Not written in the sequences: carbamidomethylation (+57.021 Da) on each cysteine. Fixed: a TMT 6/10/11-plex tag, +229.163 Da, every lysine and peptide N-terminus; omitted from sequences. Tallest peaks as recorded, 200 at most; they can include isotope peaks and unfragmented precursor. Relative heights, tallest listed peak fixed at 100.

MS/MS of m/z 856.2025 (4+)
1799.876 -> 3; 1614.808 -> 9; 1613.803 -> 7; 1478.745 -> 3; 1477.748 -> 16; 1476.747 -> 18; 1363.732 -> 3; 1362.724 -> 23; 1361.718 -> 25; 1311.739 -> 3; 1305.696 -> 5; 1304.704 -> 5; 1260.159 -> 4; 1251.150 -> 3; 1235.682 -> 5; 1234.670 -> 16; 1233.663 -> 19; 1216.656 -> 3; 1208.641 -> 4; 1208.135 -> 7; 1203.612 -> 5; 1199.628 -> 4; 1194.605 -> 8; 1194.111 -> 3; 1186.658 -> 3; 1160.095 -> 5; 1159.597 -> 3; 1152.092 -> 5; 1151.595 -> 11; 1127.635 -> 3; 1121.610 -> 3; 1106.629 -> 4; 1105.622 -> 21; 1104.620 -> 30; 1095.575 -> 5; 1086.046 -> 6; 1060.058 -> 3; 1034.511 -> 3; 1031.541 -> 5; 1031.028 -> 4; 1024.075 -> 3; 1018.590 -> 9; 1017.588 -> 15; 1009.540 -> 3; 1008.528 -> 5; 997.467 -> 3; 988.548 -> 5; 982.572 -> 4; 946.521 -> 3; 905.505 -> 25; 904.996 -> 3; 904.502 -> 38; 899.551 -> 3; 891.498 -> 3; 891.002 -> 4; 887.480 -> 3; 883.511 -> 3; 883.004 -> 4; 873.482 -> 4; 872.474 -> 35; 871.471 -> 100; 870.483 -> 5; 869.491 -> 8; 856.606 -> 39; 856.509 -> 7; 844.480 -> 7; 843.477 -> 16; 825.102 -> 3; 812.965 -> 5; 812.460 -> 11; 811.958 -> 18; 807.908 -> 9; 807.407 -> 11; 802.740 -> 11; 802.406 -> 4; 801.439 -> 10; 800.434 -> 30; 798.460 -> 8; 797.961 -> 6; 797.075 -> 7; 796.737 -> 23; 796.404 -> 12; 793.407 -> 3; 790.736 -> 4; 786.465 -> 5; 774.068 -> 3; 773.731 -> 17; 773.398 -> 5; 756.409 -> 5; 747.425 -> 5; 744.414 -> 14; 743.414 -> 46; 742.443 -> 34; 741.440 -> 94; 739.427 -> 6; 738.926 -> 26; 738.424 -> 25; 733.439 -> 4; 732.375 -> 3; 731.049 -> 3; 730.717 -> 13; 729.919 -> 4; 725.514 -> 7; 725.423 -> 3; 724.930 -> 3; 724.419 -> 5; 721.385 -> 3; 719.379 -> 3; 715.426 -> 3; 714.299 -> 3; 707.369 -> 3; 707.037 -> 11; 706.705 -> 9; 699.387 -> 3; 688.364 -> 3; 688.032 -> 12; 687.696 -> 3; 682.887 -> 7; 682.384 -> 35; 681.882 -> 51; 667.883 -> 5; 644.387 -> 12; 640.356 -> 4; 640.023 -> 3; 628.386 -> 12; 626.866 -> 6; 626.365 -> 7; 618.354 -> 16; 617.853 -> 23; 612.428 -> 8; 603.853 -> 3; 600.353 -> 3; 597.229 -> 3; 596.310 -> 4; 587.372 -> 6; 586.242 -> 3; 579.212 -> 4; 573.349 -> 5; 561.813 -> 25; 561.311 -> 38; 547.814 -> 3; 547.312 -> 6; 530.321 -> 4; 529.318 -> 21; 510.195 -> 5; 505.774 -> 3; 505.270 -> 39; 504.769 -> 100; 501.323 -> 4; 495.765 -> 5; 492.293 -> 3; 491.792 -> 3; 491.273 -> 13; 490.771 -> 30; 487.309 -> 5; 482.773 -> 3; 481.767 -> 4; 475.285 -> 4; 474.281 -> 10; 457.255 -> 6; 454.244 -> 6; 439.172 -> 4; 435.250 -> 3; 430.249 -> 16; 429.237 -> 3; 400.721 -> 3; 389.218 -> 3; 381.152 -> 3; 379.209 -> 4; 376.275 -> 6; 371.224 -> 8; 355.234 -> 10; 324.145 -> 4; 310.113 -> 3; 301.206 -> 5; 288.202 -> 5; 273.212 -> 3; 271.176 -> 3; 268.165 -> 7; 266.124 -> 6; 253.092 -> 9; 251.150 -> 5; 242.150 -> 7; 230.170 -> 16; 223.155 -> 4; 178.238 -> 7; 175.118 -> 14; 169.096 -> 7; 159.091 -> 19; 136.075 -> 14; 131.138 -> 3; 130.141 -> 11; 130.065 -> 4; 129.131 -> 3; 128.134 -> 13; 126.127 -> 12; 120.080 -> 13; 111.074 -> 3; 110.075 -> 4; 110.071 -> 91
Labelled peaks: imm H at 110.071 | imm H 13C at 111.074 | imm F at 120.080 | tag reporter at 126.127 | tag reporter at 128.134 | tag reporter at 129.131 | tag reporter at 130.141 | tag reporter at 131.138 | imm Y at 136.075 | imm W at 159.091 | internal PA at 169.096 | y1 at 175.118 | internal HL-CO at 223.155 | cleaved tag at 230.170 | internal LQ at 242.150 | internal HL at 251.150 | internal HD at 253.092 | internal GAH at 266.124 | internal PAV at 268.165 | y2-NH3 at 271.176 | a1 at 273.212 | y2 at 288.202 | b1 at 301.206 | internal HDG at 310.113 | internal WH at 324.145 | internal LLQ at 355.234 | y6²⁺ at 371.224 | internal GAHL at 379.209 | internal DGAH at 381.152 | internal QLF at 389.218 | b2 at 430.249 | internal WHD at 439.172 | internal PAVW at 454.244 | y3-NH3 at 457.255 | y3 at 474.281 | y3 13C at 475.285 | internal HLLQ at 492.293 | b8-H2O²⁺ at 495.765 | a3 at 501.323 | b8²⁺ at 504.769 | b8²⁺ 13C at 505.270 | b8²⁺ 13C2 at 505.774 | b3 at 529.318 | b3 13C at 530.321 | b9²⁺ at 561.311 | b9²⁺ 13C at 561.813 | y4 at 573.349 | internal FWHD at 586.242 | b10²⁺ at 617.853 | b10²⁺ 13C at 618.354 | b4 at 628.386 | y5 at 644.387 | b11²⁺ at 681.882 | b11²⁺ 13C at 682.384 | b11²⁺ 13C2 at 682.887 | b16³⁺ at 687.696 | b17³⁺ at 706.705 | b17³⁺ 13C at 707.037 | b17³⁺ 13C2 at 707.369 | y6-NH3 at 724.419 | y6-NH3 13C at 725.423 | b12²⁺ at 738.424 | b12²⁺ 13C at 738.926 | b12²⁺ 13C2 at 739.427 | y6 at 741.440 | y6 13C at 742.443 | b5 at 743.414 | b5 13C at 744.414 | b19³⁺ at 773.398 | b6 at 800.434 | b6 13C at 801.439 | b20³⁺ at 802.406 | y14²⁺ at 807.407 | y14²⁺ 13C at 807.908 | b13²⁺ at 811.958 | b13²⁺ 13C at 812.460 | b13²⁺ 13C2 at 812.965 | a7 at 843.477 | a7 13C at 844.480 | b7 at 871.471 | b7 13C at 872.474 | b7 13C2 at 873.482 | y7-NH3 at 887.480 | y7 at 904.502 | y7 13C at 905.505 | b8 at 1008.528 | b8 13C at 1009.540 | y8 at 1017.588 | y8 13C at 1018.590 | y9 at 1104.620 | y9 13C at 1105.622 | y9 13C2 at 1106.629 | b9 at 1121.610 | b19²⁺ at 1159.597 | b19²⁺ 13C at 1160.095 | b20-H2O²⁺ at 1194.111 | b20-H2O²⁺ 13C at 1194.605 | y10 at 1233.663 | y10 13C at 1234.670 | y10 13C2 at 1235.682 | y11 at 1304.704 | y11 13C at 1305.696 | y12 at 1361.718 | y12 13C at 1362.724 | y12 13C2 at 1363.732 | y13 at 1476.747 | y13 13C at 1477.748 | y13 13C2 at 1478.745 | y14 at 1613.803 | y14 13C at 1614.808 | y15 at 1799.876
Proposed peptide: AEVVDGAHLLQLFWHDGAESLYPAVWLR, very strong, 99%
Modifications: only the fixed ones
Precursor mass error: -0.4 ppm
Matched intensity: 76%
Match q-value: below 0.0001
From protein: gamma-butyrobetaine dioxygenase (BBOX1, A0ABI7XT10)
Location: 8-35
Observed mass: 3420.781 Da

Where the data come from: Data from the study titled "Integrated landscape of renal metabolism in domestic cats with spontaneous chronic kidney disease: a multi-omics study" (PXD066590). Origin (species): Felis catus. Experimental condition: material: kidney medulla. Digestion of the proteins employed trypsin. What were the spectra measured on? Orbitrap Fusion Lumos.